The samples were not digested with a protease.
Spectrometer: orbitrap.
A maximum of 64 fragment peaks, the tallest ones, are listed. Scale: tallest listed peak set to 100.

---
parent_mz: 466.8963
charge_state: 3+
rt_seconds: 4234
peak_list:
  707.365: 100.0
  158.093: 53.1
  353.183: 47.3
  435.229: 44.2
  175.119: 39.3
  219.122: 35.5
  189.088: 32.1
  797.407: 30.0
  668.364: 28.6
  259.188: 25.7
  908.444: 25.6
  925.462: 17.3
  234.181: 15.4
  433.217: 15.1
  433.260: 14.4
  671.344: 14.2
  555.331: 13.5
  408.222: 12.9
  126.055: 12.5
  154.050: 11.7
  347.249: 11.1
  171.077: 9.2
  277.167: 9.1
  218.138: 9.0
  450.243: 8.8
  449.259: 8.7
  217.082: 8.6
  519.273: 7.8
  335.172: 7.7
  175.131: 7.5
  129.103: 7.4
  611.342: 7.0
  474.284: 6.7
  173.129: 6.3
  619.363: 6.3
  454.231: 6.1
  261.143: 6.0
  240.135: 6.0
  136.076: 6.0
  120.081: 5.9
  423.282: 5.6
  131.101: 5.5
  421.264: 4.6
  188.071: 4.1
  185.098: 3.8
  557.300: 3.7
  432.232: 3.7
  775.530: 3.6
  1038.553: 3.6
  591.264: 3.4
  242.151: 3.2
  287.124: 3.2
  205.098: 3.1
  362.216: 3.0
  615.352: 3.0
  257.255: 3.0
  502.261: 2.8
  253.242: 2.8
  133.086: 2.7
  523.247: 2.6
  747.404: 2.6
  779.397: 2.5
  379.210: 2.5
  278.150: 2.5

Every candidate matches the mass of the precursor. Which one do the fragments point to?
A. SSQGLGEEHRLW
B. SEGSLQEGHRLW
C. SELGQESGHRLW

B: SEGSLQEGHRLW. The matched b and y ions number 3 for A, 8 for B and 5 for C.

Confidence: 0.99
Matched peaks: 189.088 = a2, 205.098 = y1, 217.082 = b2, 454.231 = y7-H2O^2, 474.284 = y3, 611.342 = y4, 668.364 = y5, 779.397 = y6-H2O, 797.407 = y6, 908.444 = y7-NH3, 925.462 = y7, 1038.553 = y8